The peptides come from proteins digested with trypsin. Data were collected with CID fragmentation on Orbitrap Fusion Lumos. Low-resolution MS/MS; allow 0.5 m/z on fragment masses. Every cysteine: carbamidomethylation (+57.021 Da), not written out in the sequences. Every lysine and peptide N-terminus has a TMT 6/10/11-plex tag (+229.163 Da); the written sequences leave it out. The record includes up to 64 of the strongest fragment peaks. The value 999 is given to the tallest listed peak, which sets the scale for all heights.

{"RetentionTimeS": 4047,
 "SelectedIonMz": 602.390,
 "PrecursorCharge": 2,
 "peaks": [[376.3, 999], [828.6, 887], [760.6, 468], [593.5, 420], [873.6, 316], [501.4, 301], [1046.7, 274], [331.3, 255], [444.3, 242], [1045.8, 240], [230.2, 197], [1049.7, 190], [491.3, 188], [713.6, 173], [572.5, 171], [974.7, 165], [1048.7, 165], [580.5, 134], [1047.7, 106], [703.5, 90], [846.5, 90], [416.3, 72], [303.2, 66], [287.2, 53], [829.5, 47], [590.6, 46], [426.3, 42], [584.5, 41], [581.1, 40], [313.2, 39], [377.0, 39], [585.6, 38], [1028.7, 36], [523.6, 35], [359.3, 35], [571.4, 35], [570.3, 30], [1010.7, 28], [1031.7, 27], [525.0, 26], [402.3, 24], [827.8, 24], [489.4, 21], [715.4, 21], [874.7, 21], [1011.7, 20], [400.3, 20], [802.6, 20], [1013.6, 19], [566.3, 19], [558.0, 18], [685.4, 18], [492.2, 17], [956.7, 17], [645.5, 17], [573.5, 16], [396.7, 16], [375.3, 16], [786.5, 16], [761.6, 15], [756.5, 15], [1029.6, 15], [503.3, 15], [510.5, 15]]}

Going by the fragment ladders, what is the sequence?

Precursor m/z 602.390, charge 2+, neutral mass 1202.765 Da.

From a start of water plus a proton (19.018), the y ions read from the C-terminal end:
y1 376.3: +357.3 = K(+229.16)
y2 491.3: +115.0 = D
y4 703.5: +212.2 = possibly D + P, or L/I + V
y5 760.6: +57.1 = G
y6 873.6: +113.0 = L/I
Last y ion to whole peptide (MH+): 330.2 = T with the terminal +229.16

b series (read from the N-terminus; start 1.007, a proton):
b1 331.3: +330.3 = T with the terminal +229.16
b2 444.3: +113.0 = L/I
b3 501.4: +57.1 = G
b5 713.6: +212.2 = possibly D + P, or L/I + V
b6 828.6: +115.0 = D
Step from the last b ion to MH+ less water: 357.2 = K(+229.16)

Partial sequence: TLG{212.2}DK. Leu and Ile weigh the same, so both are written L.

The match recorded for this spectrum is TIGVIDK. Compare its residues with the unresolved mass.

VI weighs 212.152, for the gap of 212.2.
The peptide's calculated mass is 1202.764 Da.

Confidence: 90%
Annotation: {"y1": 376.3, "b6": 828.6, "y5": 760.6, "p-H2O^2+": 593.5, "y6": 873.6, "b3": 501.4, "b1": 331.3, "b2": 444.3, "y2": 491.3, "b5": 713.6, "a4": 572.5, "y4": 703.5, "a2": 416.3, "a1": 303.2, "b6 M+1": 829.5, "b2-H2O": 426.3, "y1-NH3": 359.3, "y6 M+1": 874.7, "y2 M+1": 492.2, "y5 M+1": 761.6}